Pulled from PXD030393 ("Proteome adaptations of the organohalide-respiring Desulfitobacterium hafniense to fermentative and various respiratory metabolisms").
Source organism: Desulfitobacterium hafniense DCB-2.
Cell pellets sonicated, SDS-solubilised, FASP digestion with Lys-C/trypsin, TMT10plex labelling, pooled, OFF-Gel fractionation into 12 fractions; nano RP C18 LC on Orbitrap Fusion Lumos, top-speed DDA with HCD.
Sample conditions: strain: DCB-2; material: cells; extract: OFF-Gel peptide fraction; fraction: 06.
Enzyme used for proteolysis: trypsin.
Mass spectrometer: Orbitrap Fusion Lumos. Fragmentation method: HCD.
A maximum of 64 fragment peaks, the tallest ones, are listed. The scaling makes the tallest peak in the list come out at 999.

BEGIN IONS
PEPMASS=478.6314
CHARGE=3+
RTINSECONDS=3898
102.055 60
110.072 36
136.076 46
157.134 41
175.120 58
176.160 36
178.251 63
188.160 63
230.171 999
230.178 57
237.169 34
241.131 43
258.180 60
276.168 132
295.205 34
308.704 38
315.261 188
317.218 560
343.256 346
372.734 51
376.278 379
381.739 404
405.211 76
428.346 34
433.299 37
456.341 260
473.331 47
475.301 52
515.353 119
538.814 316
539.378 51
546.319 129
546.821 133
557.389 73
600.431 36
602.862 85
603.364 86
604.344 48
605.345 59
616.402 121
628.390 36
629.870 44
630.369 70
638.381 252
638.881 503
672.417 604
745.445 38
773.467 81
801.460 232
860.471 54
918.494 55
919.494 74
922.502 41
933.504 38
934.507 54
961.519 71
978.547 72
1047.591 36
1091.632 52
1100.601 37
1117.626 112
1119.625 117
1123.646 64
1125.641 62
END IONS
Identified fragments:
  102.055 immonium E
  230.171 whole tag
  258.180 y2-NH3^2
  308.704 y3-NH3^2
  315.261 a1
  317.218 y3^2
  343.256 b1
  372.734 y4-H2O^2
  376.278 y1
  381.739 y4^2
  428.346 a2
  456.341 b2
  515.353 y2-NH3
  539.378 b3-H2O
  546.319 y7^2
  546.821 y7^2 M+1
  557.389 b3
  616.402 y3-NH3
  672.417 b4
  745.445 y4-NH3
  773.467 a5
  801.460 b5
  860.471 y5-NH3
  961.519 y6-NH3
  978.547 y6
  1091.632 y7
Possible identities: {"[+229.1629]-IITDETRK[+229.1629]": "99%"}
Precursor mass error: +4.8 ppm
Explained intensity: 63%
Cleavages seen: 6 of 7
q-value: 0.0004
Protein match: Ketol-acid reductoisomerase (NADP(+)) (ilvC, B8FU98)
Neutral mass: 1432.872 Da
Stretches of unproven order: T6-R7